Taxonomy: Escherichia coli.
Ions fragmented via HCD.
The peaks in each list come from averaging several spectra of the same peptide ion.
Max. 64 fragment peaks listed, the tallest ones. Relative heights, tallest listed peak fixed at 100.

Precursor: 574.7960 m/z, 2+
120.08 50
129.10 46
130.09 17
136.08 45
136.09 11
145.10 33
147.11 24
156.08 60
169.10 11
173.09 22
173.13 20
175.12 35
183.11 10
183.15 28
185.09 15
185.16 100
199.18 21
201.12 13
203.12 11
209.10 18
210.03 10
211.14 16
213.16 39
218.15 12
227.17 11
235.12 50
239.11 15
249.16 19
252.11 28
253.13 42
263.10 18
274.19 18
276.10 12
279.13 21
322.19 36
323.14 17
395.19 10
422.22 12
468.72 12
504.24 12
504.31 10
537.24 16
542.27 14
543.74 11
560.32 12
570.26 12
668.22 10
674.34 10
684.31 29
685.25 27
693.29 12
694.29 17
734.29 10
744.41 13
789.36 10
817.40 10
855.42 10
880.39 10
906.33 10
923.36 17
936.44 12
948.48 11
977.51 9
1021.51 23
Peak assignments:
m/z 156.08: y1
m/z 253.13: y2
m/z 504.24: y4
m/z 674.34: y6
m/z 789.36: y7
m/z 395.19: y7 2+
m/z 936.44: y8
m/z 468.72: y8 2+
m/z 213.16: b2
m/z 235.12: y2-H2O
m/z 185.16: a2
m/z 323.14: int(AHN)
m/z 422.22: int(VAHN)
m/z 120.08: imm. F
Peptide: VIFDVAHNPH, confident
Modifications: none | Monoisotopic mass: 1147.5774 Da | Share of listed intensity explained: 33% | Source protein: Dihydrofolate synthase/folylpolyglutamate synthase (folC, P08192) | Residues: 299-308 | Taxon: Escherichia coli | Residues whose order the peaks leave open: V1-I2, V5-A6, H7-N8